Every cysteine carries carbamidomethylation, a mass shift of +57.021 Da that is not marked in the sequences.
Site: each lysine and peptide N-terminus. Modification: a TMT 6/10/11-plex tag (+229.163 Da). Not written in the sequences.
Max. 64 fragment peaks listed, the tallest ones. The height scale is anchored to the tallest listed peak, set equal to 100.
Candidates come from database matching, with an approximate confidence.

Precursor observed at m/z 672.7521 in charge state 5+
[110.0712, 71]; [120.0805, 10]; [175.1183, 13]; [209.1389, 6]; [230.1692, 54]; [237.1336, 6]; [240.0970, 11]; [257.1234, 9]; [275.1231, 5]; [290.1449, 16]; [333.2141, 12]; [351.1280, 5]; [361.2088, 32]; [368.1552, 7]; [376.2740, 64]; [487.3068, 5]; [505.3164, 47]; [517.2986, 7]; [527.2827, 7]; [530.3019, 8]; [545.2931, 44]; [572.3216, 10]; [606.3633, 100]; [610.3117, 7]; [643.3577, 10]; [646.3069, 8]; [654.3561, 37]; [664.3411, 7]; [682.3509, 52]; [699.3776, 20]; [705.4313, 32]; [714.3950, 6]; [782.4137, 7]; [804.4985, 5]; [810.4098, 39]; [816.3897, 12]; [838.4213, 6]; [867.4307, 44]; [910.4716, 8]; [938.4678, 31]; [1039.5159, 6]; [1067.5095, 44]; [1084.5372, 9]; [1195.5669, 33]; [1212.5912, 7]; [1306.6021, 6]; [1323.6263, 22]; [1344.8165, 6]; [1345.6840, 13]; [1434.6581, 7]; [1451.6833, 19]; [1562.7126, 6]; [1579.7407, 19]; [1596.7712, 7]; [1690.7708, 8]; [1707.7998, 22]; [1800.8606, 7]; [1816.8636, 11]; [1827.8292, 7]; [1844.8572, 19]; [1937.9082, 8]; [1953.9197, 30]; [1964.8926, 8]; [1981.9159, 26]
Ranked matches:
1) MPSHQGAEQQQQQHHVFISQVVTEK 0.99
Modifications: only the fixed ones
Calculated mass: 3358.7246 Da
Share of listed intensity explained: 84%
Bond coverage: 19 of 24
From protein: Protein transport protein Sec31A (SEC31A, O94979)
Taxon: Homo sapiens
Residues whose order the peaks leave open: P2-S3, V16-Q20
Annotated peaks: imm. H = 110.0712, imm. F = 120.0805, HV-CO internal = 209.1389, tag ion = 230.1692, HV internal = 237.1336, QQ internal = 257.1234, HH internal = 275.1231, a1 = 333.2141, b1 = 361.2088, y1 = 376.2740, y2-H2O = 487.3068, y2 = 505.3164, a3 = 517.2986, b3-H2O = 527.2827, b3 = 545.2931, y3 = 606.3633, a4 = 654.3561, b4-H2O = 664.3411, b4 = 682.3509, y4 = 705.4313, a5 = 782.4137, y5 = 804.4985, b5 = 810.4098, b6 = 867.4307, a7 = 910.4716, b7 = 938.4678, a8 = 1039.5159, b8 = 1067.5095, b9 = 1195.5669, b10-NH3 = 1306.6021, b10 = 1323.6263, b11-NH3 = 1434.6581, b11 = 1451.6833, b12-NH3 = 1562.7126, b12 = 1579.7407, b13-NH3 = 1690.7708, b13 = 1707.7998, a14 = 1816.8636, b14-NH3 = 1827.8292, b14 = 1844.8572, a15 = 1953.9197, b15-NH3 = 1964.8926, b15 = 1981.9159

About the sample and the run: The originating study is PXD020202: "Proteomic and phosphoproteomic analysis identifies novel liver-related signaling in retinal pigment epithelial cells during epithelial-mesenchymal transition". The sample material stems from Homo sapiens. Recorded for this sample: strain: hiPSC-derived retinal pigment epithelium (from IMR-90 fibroblast iPSCs); material: cells. Protease used: trypsin. Measurements were performed with Q Exactive as the instrument. The peak lists were processed by MaxQuant, which moves fragments of known charge to their 1+ m/z.